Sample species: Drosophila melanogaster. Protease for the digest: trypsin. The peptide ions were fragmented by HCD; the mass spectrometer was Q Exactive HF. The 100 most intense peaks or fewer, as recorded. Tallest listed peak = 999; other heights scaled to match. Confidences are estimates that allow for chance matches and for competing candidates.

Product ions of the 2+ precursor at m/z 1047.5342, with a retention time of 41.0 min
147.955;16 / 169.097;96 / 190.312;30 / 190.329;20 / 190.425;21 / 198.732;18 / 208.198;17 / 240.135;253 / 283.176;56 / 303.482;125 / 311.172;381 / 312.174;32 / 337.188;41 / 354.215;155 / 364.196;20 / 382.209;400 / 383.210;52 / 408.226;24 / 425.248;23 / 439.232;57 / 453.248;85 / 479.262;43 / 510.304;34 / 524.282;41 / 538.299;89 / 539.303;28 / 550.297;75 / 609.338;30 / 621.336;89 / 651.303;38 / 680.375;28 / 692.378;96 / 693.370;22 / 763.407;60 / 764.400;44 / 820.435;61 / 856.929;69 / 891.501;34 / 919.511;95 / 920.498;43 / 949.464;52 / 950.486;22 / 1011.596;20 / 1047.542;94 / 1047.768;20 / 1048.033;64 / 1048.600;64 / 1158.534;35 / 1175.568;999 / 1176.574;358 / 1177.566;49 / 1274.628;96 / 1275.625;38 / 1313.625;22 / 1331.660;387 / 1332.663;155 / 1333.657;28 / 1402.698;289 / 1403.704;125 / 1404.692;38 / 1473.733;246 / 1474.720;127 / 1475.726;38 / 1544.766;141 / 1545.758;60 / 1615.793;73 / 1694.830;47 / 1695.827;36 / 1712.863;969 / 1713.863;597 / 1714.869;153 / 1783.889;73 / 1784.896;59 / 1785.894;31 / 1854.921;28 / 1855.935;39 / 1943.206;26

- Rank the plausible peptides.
  PAAAAPAAAAGVPEANITSGGSSR, probability 99%

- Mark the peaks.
  b2+ 169.097
b3+ 240.135
a4+ 283.176
b4+ 311.172
b4+ iso1 312.174
a5+ 354.215
b5-H2O+ 364.196
b5+ 382.209
b5+ iso1 383.210
internal PAAAAG 439.232
b6+ 479.262
b7+ 550.297
b8+ 621.336
y7+ 651.303
b9+ 692.378
b10+ 763.407
y8+ 764.400
b11+ 820.435
y19++ 856.929
a12+ 891.501
b12+ 919.511
y10+ 949.464
y12-NH3+ 1158.534
y12+ 1175.568
y12+ iso1 1176.574
y13+ 1274.628
y13+ iso1 1275.625
b16-NH3+ 1313.625
y14+ 1331.660
y14+ iso1 1332.663
y14+ iso2 1333.657
y15+ 1402.698
y15+ iso1 1403.704
y16+ 1473.733
y17+ 1544.766
y17+ iso1 1545.758
y18+ 1615.793
y19-H2O+ 1694.830
y19-H2O+ iso1 1695.827
y19+ 1712.863
y19+ iso1 1713.863
y19+ iso2 1714.869
y20+ 1783.889
y20+ iso1 1784.896
y20+ iso2 1785.894
y21+ 1854.921
y21+ iso1 1855.935

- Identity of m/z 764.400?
  The identity of the m/z 764.400 peak is y8+: the last 8 residues (ITSGGSSR), charge 1+.

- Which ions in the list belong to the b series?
  b2, b3, b4, b5, b6, b7, b8, b9, b10, b11 and b12.

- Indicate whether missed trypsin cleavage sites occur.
  No.

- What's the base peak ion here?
  The m/z 1175.568 peak is y12+, meaning the last 12 residues (PEANITSGGSSR), charge 1+.